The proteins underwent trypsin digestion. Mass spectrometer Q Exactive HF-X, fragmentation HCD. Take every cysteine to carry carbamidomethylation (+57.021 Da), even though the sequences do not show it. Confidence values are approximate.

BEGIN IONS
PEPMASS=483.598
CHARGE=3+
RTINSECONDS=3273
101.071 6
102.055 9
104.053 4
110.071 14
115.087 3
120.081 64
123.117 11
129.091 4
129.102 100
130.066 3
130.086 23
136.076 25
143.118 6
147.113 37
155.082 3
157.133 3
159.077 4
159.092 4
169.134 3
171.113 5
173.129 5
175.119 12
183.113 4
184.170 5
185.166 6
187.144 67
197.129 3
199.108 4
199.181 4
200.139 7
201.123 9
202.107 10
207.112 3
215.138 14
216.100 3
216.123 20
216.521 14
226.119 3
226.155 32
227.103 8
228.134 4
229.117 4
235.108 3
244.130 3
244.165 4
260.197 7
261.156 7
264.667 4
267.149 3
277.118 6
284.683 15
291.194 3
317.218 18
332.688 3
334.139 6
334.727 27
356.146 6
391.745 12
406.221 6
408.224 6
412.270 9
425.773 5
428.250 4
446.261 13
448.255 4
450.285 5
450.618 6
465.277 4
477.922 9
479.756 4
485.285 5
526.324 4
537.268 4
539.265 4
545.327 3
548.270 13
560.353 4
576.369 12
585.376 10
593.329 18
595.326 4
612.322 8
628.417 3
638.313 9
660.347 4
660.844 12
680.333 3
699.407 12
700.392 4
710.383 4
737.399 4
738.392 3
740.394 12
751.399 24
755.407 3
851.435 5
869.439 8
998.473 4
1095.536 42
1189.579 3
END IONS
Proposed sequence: KPKPEEFFEGLK
Assignment confidence: 0.99
PTMs: none | Backbone bonds with an ion: 11 of 11 | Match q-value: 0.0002 | Precursor neutral mass: 1447.772 Da | Stretches of unproven order: none
Assignments: 102.055 [immonium E], 120.081 [immonium F], 129.102 [y1-H2O+], 130.086 [y1-NH3+], 147.113 [y1+], 226.155 [b2+], 260.197 [y2+], 317.218 [y3+], 334.139 [FEG internal], 356.146 [PEE internal], 428.250 [y4-H2O+], 446.261 [y4+], 477.922 [prec-NH3+++], 539.265 [y9-H2O++], 548.270 [y9++], 593.329 [y5+], 612.322 [y10++], 660.844 [y11++], 740.394 [y6+], 851.435 [y7-H2O+], 869.439 [y7+], 998.473 [y8+], 1095.536 [y9+], 1189.579 [b10+]